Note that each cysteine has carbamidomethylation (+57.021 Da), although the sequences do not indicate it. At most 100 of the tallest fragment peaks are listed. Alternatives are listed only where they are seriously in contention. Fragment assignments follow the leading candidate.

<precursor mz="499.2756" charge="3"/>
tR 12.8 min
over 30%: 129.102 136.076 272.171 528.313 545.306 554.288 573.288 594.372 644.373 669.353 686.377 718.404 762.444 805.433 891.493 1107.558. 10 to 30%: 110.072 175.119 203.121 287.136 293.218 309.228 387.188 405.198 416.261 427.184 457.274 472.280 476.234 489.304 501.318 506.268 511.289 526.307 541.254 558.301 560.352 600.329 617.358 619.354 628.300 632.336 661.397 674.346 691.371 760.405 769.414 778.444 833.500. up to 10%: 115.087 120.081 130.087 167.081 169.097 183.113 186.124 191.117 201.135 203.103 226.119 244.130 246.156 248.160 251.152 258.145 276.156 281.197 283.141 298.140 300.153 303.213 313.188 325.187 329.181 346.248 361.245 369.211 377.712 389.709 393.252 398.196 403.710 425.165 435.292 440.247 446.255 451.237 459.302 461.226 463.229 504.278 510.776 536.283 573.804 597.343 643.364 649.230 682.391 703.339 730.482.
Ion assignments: 248.16 y2 +TK, 361.25 y3 +L, 489.30 y4 +Q, 617.36 y5 +Q, 718.40 y6 +T, 805.43 y7 +S, 457.27 b4, 528.31 b5 +A, 691.37 b6 +Y, 389.71 b7^2 +S, 129.10 y1-18, 130.09 y1-17, 472.28 y4-17, 600.33 y5-17, 476.23 y8-17^2, 440.25 b4-17, 511.29 b5-17, 674.35 b6-17, 760.41 b7-18, 287.14 int SQA, 329.18 int LSQ, 136.08 imm. Y
Candidates, best first:
- KLSQAYSTQQLTK (confident, 99%)
Mass error: +0.5 ppm
Explained intensity: 29%
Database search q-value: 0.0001
Observed mass: 1494.805 Da

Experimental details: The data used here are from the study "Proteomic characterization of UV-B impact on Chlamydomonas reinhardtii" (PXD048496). Sample: Chlamydomonas reinhardtii. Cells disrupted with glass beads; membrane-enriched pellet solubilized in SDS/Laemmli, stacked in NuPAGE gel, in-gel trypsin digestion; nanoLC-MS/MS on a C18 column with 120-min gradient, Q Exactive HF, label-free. Sample details: material: cells, membrane-enriched pellet; treatment: control (UV-B blocked); time: 16 h; medium: High Salt Medium. Peptides were generated by digestion with trypsin. Analysis was carried out on Q Exactive HF.